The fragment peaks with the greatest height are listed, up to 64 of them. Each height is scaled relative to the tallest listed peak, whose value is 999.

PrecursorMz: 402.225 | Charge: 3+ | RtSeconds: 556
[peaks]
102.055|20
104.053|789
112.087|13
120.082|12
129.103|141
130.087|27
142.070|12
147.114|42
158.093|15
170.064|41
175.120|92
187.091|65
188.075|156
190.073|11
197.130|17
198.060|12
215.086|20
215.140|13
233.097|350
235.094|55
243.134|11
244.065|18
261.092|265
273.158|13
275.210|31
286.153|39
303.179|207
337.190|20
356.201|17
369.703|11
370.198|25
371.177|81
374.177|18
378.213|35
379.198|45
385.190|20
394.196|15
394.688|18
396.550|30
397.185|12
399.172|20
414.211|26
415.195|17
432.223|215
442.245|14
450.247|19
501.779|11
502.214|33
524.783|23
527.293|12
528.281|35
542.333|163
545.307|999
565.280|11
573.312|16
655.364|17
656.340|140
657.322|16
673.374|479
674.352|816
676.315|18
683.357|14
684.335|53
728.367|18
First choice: RLVRDDQFR
Certainty: 90%
Runners-up: none in contention
Mods: none
Chemical formula: C51H85N19O15
Explained intensity: 5%
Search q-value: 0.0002
Source protein: Uridine kinase (DEACI_1401, A0A8S0VWP1)
Location: 357-365
Measured neutral mass: 1203.653 Da
Order taken from the database: L2-D5
What each peak is: y1 175.12; y3 450.25; y4 565.28; y8^2 524.78; b6^2 378.21; b7^2 442.25; y1-17 158.09; b6-17^2 369.70; precursor-17^3 396.55; imm(R-17) 112.09; imm(F) 120.08

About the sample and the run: The sample originates from Acididesulfobacillus acetoxydans. Sample conditions: strain: DSM 29876; material: cells; medium: anoxic basal medium with glycerol and yeast extract; time: mid-exponential phase; treatment: sulfate as electron acceptor (20 mM sulfate). The proteins had been digested by trypsin. MS instrument: Orbitrap Exploris 480 | fragmentation: HCD.